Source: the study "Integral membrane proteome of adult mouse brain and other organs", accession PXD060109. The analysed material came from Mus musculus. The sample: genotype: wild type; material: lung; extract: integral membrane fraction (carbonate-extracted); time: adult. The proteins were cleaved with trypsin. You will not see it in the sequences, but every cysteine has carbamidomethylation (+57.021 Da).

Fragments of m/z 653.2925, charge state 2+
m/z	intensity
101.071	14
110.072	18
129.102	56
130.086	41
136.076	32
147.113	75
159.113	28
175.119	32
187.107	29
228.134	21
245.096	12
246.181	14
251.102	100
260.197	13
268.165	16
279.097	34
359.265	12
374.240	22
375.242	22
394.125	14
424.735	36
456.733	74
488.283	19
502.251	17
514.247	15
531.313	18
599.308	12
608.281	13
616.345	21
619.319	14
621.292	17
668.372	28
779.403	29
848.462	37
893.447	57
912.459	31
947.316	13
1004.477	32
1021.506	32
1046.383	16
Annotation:
* 147.113 = y1
* 260.197 = y2
* 359.265 = y3
* 531.313 = y5
* 668.372 = y6
* 912.459 = y8
* 456.733 = y8 2+
* 514.247 = y9 2+
* 279.097 = b2
* 394.125 = b3
* 947.316 = b8
* 1046.383 = b9
* 129.102 = y1-H2O
* 130.086 = y1-NH3
* 848.462 = y8-CH4SO
* 424.735 = y8-CH4SO 2+
* 251.102 = a2
* 621.292 = precursor-CH4SO 2+
* 245.096 = PM[Oxidation] internal
* 110.072 = Imm-H
* 136.076 = Imm-Y
Assignment: DYDPM[Oxidation]HGDVIK
Confidence: confident
Modified residues: oxidation on M5 | Chemical formula: C56H84N14O20S | Calculated mass: 1304.5707 Da | Mass error: -0.2 ppm | Share of listed intensity explained: 61% | Bond coverage: 7 of 10 | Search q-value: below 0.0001
Likely interfering peptide: VSVQNYQNQVK, 2+, precursor 653.84. Ions: b2 187.107, y2 246.181, y3 374.240, y4 488.283, y5 616.345, y6 779.403, y7 893.447, y8 1021.506